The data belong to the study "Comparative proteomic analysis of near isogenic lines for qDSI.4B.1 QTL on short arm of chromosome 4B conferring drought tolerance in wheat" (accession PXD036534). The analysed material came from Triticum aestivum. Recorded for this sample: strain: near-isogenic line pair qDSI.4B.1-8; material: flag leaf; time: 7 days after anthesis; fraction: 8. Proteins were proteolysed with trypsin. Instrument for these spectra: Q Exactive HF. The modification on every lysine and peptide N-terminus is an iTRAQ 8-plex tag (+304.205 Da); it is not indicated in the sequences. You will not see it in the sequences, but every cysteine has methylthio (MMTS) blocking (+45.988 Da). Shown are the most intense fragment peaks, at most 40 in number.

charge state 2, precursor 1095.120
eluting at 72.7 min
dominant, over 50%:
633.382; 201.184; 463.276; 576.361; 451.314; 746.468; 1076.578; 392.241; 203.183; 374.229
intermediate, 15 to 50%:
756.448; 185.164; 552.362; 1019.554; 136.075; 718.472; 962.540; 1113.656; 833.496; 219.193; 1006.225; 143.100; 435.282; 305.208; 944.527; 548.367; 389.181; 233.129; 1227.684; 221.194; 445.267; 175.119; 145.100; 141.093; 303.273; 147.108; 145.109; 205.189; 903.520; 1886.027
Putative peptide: SALGLSEGGPLFGFTK - near certain
Molecular formula: C87[13C]14H161N23[15N]2O28
Explained intensity: 62%
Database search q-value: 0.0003
Assigned peaks: b4 at 633.382 | b2 at 463.276 | b3 at 576.361 | y1 at 451.314 | b5 at 746.468 | b9 at 1076.578 | b1 at 392.241 | y4 at 756.448 | y2 at 552.362 | b8 at 1019.554 | a5 at 718.472 | b7 at 962.540 | y7 at 1113.656 | b6 at 833.496 | a2 at 435.282 | whole tag at 305.208 | b7-H2O at 944.527 | a3 at 548.367 | y9 at 1227.684 | b2-H2O at 445.267 | y5 at 903.520